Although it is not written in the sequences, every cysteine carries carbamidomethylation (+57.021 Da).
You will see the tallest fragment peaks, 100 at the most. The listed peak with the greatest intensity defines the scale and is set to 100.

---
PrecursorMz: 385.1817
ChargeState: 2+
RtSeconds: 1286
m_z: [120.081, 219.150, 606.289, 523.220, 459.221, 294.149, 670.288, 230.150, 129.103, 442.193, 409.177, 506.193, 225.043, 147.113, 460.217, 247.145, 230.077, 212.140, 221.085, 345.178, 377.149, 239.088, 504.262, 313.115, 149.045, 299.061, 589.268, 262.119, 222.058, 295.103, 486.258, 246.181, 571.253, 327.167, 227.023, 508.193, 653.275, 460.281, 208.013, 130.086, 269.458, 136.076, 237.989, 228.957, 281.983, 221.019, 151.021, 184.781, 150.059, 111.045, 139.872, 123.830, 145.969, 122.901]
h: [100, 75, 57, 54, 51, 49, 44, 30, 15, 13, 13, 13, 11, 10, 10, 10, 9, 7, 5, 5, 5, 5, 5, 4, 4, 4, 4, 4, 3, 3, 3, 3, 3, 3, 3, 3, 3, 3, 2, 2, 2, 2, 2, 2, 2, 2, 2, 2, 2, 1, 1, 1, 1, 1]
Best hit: VFNDM(+15.99)K
Confidence: almost certain, 99%
Also possible: n/a
Molecular formula: C33H52N8O11S
Calculated monoisotopic mass: 768.3476 Da
Mass error: +1.6 ppm
Order taken from the database: none
Explained peaks: 120.081 is imm F, 129.103 is y1-18, 130.086 is y1-17, 147.113 is y1, 219.150 is a2, 230.077 is internal-ND, 230.150 is y2-64, 247.145 is b2, 262.119 is internal-FN, 294.149 is y2, 345.178 is y3-64, 377.149 is internal-FND, 409.177 is y3, 459.221 is y4-64, 506.193 is y4-17, 523.220 is y4, 606.289 is y5-64, 670.288 is y5

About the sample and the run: The sample derives from Homo sapiens. Proteolysis: trypsin. Tandem mass spectra were obtained by HCD.